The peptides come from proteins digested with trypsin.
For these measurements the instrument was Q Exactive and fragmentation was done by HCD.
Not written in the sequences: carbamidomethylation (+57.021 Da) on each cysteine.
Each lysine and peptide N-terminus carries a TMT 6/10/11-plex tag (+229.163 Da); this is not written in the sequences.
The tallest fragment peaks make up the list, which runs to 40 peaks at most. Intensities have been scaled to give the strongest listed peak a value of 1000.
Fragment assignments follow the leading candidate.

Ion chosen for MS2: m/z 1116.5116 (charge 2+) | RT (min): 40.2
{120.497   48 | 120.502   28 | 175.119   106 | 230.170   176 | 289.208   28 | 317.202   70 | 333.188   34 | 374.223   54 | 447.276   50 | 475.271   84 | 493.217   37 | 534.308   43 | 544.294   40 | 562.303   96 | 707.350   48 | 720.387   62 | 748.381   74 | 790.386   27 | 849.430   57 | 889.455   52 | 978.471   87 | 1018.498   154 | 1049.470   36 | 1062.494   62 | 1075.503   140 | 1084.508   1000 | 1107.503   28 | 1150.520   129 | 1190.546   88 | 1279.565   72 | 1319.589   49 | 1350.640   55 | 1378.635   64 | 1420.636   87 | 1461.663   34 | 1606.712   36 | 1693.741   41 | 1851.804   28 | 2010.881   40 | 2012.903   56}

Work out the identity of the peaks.
- y1 +R, 175.119
- y3 +SA, 333.188
- y4 +C, 493.217
- y6 +LT, 707.350
- b1 +S, 317.202
- b2 +G, 374.223
- b3 +T, 475.271
- b4 +S, 562.303
- b5 +W, 748.381
- b6 +T, 849.430
- b7 +E, 978.471
- b9 +GD, 1150.520
- b10 +E, 1279.565
- b11 +V, 1378.635
- y7-CH4SO, 790.386
- y8-CH4SO, 889.455
- y9-CH4SO, 1018.498
- y11-CH4SO, 1190.546
- y12-CH4SO, 1319.589
- y13-CH4SO, 1420.636
- y14-CH4SO, 1606.712
- y15-CH4SO, 1693.741
- y17-CH4SO, 1851.804
- b4-H2O, 544.294
- b12-CH4SO, 1461.663
- a1, 289.208
- a3, 447.276
- a4, 534.308
- a5, 720.387
- a11, 1350.640
- parent-CH4SO^2, 1084.508
- parent-H2O^2, 1107.503
- whole tag, 230.170

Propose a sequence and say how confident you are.
1. SGTSWTEGDEVM[Oxidation]LTCSAR (99%)

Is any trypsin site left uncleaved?
No missed sites.

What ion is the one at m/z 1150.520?
You are looking at b9 at m/z 1150.520, which corresponds to the first 9 residues (SGTSWTEGD), charge 1+.

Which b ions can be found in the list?
b1, b2, b3, b4, b5, b6, b7, b9, b10 and b11.